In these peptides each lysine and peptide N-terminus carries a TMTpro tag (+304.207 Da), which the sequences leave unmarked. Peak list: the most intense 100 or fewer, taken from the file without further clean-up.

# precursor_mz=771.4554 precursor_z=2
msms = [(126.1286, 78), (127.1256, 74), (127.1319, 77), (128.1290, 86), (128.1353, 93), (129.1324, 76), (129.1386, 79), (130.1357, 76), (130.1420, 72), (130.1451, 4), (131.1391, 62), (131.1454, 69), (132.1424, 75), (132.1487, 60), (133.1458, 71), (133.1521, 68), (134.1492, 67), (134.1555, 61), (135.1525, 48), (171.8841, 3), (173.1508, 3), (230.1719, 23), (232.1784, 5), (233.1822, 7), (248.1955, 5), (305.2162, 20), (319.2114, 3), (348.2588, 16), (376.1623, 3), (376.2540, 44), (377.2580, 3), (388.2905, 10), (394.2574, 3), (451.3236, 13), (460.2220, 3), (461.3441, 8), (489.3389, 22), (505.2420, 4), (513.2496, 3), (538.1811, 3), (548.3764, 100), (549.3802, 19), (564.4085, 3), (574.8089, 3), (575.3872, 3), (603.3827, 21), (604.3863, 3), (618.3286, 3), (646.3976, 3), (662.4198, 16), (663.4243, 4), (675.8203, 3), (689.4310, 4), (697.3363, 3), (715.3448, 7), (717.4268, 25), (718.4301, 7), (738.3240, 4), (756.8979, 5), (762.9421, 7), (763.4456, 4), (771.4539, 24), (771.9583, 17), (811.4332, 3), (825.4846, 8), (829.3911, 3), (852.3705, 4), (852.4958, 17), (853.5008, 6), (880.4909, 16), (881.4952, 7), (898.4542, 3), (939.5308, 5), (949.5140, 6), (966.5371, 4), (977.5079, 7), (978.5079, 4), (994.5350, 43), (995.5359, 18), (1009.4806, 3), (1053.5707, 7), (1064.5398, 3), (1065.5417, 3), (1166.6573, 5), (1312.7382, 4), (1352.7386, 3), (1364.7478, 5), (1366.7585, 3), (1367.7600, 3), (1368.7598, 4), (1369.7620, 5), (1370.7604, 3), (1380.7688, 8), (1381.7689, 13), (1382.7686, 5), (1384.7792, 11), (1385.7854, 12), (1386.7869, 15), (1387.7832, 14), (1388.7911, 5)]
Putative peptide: AINNYNPK (99%)
Modifications: only the fixed ones
Molecular formula: C57[13C]14H114N14[15N]4O19
Error: +6.7 ppm
Explained intensity: 88%
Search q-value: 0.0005
Protein match: YTH domain-containing family protein 3 (Ythdf3, Q8BYK6)
Location: 400-407
Organism: Mus musculus
Neutral mass: 1540.896 Da
Order not fixed by the main ion series: none
Ion assignments:
548.38: y2
128.14: reporter ion
128.13: reporter ion
129.14: reporter ion
126.13: reporter ion
127.13: reporter ion
129.13: reporter ion
130.14: reporter ion
132.14: reporter ion
127.13: reporter ion
130.14: reporter ion
133.15: reporter ion
131.15: reporter ion
133.15: reporter ion
134.15: reporter ion
131.14: reporter ion
134.16: reporter ion
132.15: reporter ion
135.15: reporter ion
376.25: b1
994.54: b6
717.43: b4
771.45: p^2+
489.34: b2
603.38: b3
305.22: tag ion
549.38: y2 iso1
995.54: b6 iso1
852.50: a5
771.96: p^2+ iso1
880.49: b5
348.26: a1
662.42: y3
451.32: y1
461.34: a2
825.48: y4
762.94: p-NH3^2+
977.51: b6-NH3
1053.57: y6
718.43: b4 iso1
881.50: b5 iso1
853.50: a5 iso1
939.53: y5
1166.66: y7
663.42: y3 iso1
966.54: a6
689.43: a4
763.45: p-NH3^2+ iso1
505.24: int. INNY
978.51: b6-NH3 iso1
130.15: reporter ion
377.26: b1 iso1
604.39: b3 iso1
575.39: a3

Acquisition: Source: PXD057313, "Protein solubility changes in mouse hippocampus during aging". Sample source (organism): Mus musculus. Conditions of this sample: run type: fraction series; material: hippocampus; fraction: 6. Cleaved with trypsin. Mass spectrometer: Orbitrap Exploris 480. Fragmentation method: HCD.